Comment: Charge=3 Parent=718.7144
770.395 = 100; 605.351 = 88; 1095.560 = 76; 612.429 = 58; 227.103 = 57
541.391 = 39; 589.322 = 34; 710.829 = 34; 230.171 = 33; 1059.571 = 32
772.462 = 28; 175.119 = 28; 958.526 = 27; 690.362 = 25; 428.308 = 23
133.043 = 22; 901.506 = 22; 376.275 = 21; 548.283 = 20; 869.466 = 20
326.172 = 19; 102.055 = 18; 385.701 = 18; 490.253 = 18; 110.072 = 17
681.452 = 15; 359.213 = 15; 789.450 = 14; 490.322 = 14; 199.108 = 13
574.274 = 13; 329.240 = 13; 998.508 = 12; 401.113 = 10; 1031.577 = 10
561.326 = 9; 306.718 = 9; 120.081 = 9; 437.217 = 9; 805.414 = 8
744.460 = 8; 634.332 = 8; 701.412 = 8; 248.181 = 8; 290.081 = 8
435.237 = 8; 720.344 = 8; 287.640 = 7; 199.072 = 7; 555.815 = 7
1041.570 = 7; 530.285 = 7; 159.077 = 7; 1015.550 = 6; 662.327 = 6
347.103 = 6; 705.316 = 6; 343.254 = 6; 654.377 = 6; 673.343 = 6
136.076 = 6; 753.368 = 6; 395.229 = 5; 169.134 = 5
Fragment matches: 102.055 Imm-E; 110.072 Imm-H; 120.081 Imm-F; 133.043 Imm-C(cam); 159.077 int. GT; 175.119 y1; 199.108 int. TP; 227.103 int. PE; 230.171 whole tag; 287.640 y4 2+; 290.081 int. C(+57.02)E; 326.172 int. PEV; 329.240 b1; 347.103 int. C(+57.02)EG; 385.701 y6 2+; 428.308 b2; 435.237 y7 2+; 437.217 y3; 541.391 b3; 548.283 y9 2+; 574.274 y4; 612.429 b4; 673.343 y5; 744.460 a5; 753.368 y6-NH3; 770.395 y6; 772.462 b5; 869.466 y7; 901.506 b6; 958.526 b7; 998.508 y8; 1031.577 a8; 1041.570 b8-H2O; 1059.571 b8; 1095.560 y9
Possible peptides:
- (+229.16)-VVIAC(+57.02)EGTPEVPVHFDR (firm)
Calculated mass: 2153.1142 Da
Mass error: +3.3 ppm
Explained intensity: 66%
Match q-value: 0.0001
From protein: Ribonuclease 4 (Rnase4, O55004)
Position in protein: 131-147
Observed mass: 2153.121 Da

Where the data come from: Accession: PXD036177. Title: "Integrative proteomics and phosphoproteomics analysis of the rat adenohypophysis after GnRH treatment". The biological material was derived from Rattus norvegicus. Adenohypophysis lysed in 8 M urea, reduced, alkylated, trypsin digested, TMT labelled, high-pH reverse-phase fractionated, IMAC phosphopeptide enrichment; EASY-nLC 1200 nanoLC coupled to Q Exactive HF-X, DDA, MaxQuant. Sample details: material: adenohypophysis; multiplexed conditions: negative control and GnRH (gonadorelin) treated. The digesting enzyme was trypsin. Fragmentation technique: HCD.